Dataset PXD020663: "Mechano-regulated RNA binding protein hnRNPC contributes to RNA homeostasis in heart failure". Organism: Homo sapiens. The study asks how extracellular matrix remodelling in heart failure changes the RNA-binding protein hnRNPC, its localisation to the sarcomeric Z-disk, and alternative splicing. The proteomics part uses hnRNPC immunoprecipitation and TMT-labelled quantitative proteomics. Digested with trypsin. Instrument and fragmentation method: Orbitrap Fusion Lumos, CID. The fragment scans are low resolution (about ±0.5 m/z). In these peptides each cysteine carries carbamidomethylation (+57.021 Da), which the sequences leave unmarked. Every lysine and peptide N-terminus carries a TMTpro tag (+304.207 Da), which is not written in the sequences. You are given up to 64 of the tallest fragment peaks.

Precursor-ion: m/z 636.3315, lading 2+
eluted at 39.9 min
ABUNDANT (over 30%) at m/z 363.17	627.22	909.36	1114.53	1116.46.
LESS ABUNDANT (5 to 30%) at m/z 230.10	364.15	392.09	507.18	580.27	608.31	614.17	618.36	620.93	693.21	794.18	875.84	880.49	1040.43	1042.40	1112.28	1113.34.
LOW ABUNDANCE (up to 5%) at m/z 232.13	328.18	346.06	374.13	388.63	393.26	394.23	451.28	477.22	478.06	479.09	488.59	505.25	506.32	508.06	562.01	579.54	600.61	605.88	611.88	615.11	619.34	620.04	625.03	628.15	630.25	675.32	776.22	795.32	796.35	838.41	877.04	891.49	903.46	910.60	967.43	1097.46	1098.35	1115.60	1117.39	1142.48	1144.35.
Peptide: SSTLTDMGR
Conf.: 0.99
Also possible: none
Modifications: only the fixed ones
Precursor error: -2.2 ppm
Share of listed intensity explained: 46%
Backbone bonds with an ion: 8 of 8
From protein: Sorbin and SH3 domain-containing protein 2 (SORBS2, O94875)
Taxon: Homo sapiens
Precursor neutral mass: 1270.648 Da
Residues whose order the peaks leave open: none
Fragment ions: y2 +GR at 232.13, y3 +M at 363.17, y4 +D at 478.06, y8 at 880.49, b1 +S at 392.09, b2 +S at 479.09, b3 +T at 580.27, b4 +L at 693.21, b6 +TD at 909.36, b7 +M at 1040.43, b8 +G at 1097.46, y3-NH3 at 346.06, b6-H2O at 891.49, a2 at 451.28, precursor-H2O 2+ at 627.22, b8 iso1 at 1098.35